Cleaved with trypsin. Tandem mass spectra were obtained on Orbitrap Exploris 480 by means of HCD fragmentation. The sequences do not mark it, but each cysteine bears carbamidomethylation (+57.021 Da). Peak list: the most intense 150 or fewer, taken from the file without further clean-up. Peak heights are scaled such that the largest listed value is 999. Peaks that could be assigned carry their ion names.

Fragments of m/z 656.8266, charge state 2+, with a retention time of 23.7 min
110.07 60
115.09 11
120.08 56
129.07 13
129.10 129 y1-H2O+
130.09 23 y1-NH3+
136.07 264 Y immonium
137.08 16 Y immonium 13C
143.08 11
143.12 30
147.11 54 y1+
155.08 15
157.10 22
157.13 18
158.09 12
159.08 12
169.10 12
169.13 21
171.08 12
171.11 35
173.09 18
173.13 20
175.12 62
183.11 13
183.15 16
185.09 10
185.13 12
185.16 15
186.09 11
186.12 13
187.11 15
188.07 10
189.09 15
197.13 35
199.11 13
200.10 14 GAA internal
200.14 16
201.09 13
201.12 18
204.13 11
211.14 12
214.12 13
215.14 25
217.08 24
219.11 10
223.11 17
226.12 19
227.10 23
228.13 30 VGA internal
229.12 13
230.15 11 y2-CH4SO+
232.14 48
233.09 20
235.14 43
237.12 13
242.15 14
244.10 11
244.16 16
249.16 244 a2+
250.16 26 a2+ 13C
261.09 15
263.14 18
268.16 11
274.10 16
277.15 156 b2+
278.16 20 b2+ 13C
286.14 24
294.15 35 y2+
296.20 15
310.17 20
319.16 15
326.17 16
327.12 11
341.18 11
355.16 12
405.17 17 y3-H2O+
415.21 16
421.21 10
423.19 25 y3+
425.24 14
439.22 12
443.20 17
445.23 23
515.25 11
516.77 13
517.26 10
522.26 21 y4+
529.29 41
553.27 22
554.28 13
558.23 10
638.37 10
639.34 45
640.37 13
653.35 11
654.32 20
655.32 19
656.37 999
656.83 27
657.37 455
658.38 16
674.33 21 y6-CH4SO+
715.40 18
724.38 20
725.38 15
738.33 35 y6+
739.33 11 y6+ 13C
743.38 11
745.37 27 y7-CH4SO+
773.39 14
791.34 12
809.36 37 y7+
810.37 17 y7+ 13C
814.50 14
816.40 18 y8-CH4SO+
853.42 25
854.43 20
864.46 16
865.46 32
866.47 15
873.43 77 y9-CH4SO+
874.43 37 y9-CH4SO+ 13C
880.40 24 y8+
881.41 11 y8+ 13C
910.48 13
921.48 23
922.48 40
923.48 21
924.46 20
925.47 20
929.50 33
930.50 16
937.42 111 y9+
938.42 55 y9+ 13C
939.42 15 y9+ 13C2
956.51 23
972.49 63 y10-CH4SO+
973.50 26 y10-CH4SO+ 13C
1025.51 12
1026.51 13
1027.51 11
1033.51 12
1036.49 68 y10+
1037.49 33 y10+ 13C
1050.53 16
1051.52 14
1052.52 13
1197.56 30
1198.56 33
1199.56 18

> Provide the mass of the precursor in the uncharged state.
1311.639 Da, i.e. (m/z − 1.00728) × 2.

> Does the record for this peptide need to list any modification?
Yes, as follows: oxidation on M11.

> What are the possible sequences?
LYVGAASEVEM[Oxidation]K
Match probability: 99%

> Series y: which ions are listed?
y1, y2, y3, y4, y6, y7, y8, y9 and y10.

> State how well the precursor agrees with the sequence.
Using the theoretical m/z of 656.8263, one obtains an error of +0.5 ppm.